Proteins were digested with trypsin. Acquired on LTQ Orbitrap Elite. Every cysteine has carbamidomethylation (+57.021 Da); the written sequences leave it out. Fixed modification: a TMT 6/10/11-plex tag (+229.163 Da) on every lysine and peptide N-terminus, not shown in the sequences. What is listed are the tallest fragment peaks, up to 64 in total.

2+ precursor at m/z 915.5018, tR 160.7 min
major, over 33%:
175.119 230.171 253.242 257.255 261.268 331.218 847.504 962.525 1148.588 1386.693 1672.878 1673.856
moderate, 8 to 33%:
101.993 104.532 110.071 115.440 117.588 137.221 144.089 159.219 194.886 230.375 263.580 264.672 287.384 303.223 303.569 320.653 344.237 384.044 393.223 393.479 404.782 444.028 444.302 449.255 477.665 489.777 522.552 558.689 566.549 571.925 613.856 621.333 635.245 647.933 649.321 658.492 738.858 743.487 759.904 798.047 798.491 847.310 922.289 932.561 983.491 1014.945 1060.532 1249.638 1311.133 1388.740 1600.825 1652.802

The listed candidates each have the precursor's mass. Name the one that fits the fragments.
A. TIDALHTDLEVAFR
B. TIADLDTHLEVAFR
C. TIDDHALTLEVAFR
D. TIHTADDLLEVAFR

Chosen: D (TIHTADDLLEVAFR).

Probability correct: 99%
Fragment matches: H immonium (110.071) | y1+ (175.119) | intact tag (230.171) | a1+ (303.223) | b1+ (331.218) | y3+ (393.223) | b2+ (444.302) | y5+ (621.333) | y7+ (847.504) | y8+ (962.525) | b7+ (983.491) | y9-NH3+ (1060.532) | y10+ (1148.588) | y11+ (1249.638) | y12+ (1386.693)